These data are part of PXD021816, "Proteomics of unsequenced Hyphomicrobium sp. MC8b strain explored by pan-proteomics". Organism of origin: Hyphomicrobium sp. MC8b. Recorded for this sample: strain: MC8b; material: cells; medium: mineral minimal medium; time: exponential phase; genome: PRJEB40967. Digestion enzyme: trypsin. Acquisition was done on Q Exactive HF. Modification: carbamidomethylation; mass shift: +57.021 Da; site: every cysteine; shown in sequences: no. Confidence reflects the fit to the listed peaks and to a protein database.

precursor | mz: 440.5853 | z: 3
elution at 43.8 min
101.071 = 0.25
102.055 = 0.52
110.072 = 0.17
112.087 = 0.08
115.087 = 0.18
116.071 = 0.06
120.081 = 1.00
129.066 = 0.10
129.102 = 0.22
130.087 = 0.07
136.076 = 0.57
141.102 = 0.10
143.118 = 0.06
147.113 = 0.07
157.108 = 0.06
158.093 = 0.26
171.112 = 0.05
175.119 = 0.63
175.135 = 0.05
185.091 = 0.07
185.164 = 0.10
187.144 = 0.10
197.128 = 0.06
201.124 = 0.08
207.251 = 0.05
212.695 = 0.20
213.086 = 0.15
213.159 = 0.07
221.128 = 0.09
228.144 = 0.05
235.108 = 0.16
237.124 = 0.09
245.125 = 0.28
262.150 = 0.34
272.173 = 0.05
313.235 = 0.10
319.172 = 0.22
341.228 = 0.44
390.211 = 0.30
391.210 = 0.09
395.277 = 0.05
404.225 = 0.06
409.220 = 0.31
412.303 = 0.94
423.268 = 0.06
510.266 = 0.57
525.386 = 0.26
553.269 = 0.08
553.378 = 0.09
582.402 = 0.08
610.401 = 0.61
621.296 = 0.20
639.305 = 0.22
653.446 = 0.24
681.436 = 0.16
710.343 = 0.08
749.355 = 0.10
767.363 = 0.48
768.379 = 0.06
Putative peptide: RALVIGAETFSR
Probability: 0.99
Modified residues: none
Elemental formula: C58H98N18O17
Calculated monoisotopic mass: 1318.7357 Da
Explained intensity: 66%
Bonds covered: 9 of 11
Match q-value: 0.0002
Stretches of unproven order: R1-A2, V4-I5
Marked peaks: 101.07: internal-GA-CO, 102.06: imm. E, 112.09: imm. R-NH3, 120.08: imm. F, 129.07: internal-GA, 143.12: internal-IG-CO, 157.11: y1-H2O, 158.09: y1-NH3, 171.11: internal-IG, 175.12: y1, 185.16: internal-LV-CO, 213.16: internal-LV, 228.14: b2, 235.11: internal-FS, 245.13: y2-NH3, 262.15: y2, 313.24: a3, 341.23: b3, 391.21: y3-H2O, 409.22: y3, 423.27: b4-NH3, 510.27: y4, 525.39: a5, 553.38: b5, 582.40: a6, 610.40: b6, 621.30: y5-H2O, 639.31: y5, 653.45: a7, 681.44: b7, 710.34: y6, 749.36: y7-H2O, 767.36: y7